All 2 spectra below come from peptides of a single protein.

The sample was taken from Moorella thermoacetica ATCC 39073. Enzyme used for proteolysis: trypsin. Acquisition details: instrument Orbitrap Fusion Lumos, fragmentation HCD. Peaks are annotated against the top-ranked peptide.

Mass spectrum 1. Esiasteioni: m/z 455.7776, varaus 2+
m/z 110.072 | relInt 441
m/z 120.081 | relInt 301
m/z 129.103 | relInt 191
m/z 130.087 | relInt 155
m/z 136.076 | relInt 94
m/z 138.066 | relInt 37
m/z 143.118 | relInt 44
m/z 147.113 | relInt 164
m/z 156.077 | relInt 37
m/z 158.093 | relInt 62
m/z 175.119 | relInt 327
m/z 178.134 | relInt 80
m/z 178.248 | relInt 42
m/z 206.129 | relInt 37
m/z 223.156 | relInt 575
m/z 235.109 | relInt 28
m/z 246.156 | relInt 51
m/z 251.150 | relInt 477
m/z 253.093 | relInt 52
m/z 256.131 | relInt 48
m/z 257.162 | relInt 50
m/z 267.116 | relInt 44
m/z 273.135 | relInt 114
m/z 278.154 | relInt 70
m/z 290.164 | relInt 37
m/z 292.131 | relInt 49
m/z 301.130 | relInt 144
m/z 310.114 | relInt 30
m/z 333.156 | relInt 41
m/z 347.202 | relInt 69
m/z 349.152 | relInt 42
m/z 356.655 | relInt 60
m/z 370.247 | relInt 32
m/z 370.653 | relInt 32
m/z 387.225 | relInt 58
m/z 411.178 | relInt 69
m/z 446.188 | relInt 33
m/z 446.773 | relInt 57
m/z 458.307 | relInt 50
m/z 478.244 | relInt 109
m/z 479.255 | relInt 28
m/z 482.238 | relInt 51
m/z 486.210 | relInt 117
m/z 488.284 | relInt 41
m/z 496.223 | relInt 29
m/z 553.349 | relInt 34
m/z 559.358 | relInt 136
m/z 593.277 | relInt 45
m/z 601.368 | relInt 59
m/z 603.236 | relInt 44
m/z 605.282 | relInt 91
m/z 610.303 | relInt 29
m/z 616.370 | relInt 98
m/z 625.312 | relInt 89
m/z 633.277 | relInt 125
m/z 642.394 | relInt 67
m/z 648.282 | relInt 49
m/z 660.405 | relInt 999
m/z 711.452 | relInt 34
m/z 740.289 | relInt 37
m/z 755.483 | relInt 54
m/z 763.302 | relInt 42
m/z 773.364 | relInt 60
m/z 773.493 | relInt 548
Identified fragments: 660.405 y_6 | 223.156 a_2 | 773.493 y_7 | 251.150 b_2 | 110.072 Imm-H | 175.119 y_1 | 559.358 y_5 | 642.394 y_6-H2O | 158.093 y_1-NH3 | 387.225 int. LTTA | 446.773 parent-H2O 2+ | 755.483 y_7-H2O | 458.307 y_4 | 257.162 y_2-NH3 | 370.247 y_3-NH3
Suggested sequence: HLTTALVR [0.99]
Another precursor seems to contribute: HYQGFMK [z=2] - 147.113 y_1 | 278.154 y_2 | 301.130 b_2 | 486.210 b_4 | 610.303 y_5 | 633.277 b_5 | 773.364 y_6

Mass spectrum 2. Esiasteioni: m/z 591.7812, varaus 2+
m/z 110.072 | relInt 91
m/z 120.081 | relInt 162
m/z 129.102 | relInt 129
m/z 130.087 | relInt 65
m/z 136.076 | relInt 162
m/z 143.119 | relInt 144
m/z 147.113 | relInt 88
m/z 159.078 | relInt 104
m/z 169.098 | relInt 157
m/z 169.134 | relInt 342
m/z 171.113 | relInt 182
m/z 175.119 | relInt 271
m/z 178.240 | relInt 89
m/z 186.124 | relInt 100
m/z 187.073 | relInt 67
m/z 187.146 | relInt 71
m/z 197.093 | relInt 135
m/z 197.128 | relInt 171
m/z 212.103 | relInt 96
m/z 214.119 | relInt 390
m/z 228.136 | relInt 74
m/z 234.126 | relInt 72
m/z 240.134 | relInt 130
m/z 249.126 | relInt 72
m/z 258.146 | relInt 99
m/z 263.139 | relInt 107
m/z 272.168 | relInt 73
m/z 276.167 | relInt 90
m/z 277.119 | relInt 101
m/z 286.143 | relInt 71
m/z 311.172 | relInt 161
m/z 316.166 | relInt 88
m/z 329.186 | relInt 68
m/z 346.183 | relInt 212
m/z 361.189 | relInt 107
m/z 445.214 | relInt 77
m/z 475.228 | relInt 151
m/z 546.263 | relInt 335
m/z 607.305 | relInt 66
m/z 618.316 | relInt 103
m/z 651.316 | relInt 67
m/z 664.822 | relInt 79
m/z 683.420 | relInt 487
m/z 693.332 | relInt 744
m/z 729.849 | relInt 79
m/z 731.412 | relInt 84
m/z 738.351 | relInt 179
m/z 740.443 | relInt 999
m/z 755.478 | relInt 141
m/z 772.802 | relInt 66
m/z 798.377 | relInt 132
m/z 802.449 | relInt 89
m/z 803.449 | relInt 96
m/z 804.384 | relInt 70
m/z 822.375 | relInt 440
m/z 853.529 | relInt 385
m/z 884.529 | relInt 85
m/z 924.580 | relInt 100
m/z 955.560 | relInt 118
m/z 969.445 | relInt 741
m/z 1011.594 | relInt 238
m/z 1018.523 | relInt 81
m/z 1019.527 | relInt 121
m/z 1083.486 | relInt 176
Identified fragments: 693.332 y_6 | 969.445 y_8 | 822.375 y_7 | 214.119 b_2 | 546.263 y_5 | 175.119 y_1 | 346.183 y_3 | 1083.486 y_9 | 120.081 Imm-F | 475.228 y_4 | 197.093 b_2-NH3 | 361.189 b_3 | 186.124 a_2
Suggested sequence: VNFEFAEGNR [0.99]
Another precursor seems to contribute: VASALGPALAGVR [z=2] - 171.113 b_2 | 258.146 b_3 | 683.420 y_7 | 740.443 y_8 | 853.529 y_9 | 1011.594 y_11

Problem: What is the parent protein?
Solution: DNA topoisomerase (Moth_0349, Q2RLK6).

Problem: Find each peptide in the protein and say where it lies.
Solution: HLTTALVR (220-227), VNFEFAEGNR (592-601).

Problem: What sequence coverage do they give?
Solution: 18/689 residues (3%).